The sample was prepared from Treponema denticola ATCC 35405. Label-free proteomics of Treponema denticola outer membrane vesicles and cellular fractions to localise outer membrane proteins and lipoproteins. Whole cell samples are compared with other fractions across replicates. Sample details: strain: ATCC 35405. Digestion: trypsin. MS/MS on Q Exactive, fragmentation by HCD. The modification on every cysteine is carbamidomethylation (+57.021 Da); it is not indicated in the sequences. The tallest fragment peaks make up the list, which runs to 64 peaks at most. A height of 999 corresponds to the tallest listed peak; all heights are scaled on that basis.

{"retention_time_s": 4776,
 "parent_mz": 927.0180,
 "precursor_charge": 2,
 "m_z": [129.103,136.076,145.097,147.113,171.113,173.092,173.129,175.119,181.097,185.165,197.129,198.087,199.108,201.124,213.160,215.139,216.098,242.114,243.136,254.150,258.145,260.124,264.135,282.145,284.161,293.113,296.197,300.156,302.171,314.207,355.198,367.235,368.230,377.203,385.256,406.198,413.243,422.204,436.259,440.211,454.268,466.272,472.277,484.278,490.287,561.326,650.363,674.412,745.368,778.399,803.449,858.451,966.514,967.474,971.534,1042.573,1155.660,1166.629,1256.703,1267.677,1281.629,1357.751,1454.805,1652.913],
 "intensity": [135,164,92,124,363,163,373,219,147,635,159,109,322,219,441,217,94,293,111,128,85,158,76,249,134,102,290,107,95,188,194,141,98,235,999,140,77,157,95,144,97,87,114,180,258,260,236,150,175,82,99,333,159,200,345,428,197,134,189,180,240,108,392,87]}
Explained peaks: 175.119 -> y1 +R, 385.256 -> y3 +PL, 745.368 -> y6 +NMD, 858.451 -> y7 +I, 971.534 -> y8 +I, 1042.573 -> y9 +A, 1155.660 -> y10 +L, 1256.703 -> y11 +T, 1357.751 -> y12 +T, 1454.805 -> y13 +P, 1652.913 -> y15 +PT, 201.124 -> b2 +SI, 368.230 -> y3-NH3, 173.129 -> a2, 282.145 -> internal TPT-H2O, 300.156 -> internal TPT, 413.243 -> internal PTTL, 484.278 -> internal PTTLA
Candidate: SIPTPTTLAIINMDPLR
Estimated probability: 98%
Other candidates: none close
Mods: none
Elemental formula: C82H141N21O25S
Monoisotopic mass: 1852.0128 Da
Cleavages seen: 11 of 16
Species: Treponema denticola
Stretches of unproven order: S1-I2, P3-T4, N12-D14, P15-L16
Likely also present: LVTASITSLYELALTEK (2+, m/z 926.52): 147.113 -> y1, 213.160 -> b2, 314.207 -> b3, 377.203 -> y3, 472.277 -> b5, 490.287 -> y4, 561.326 -> y5, 674.412 -> y6, 803.449 -> y7, 966.514 -> y8, 1166.629 -> y10, 1267.677 -> y11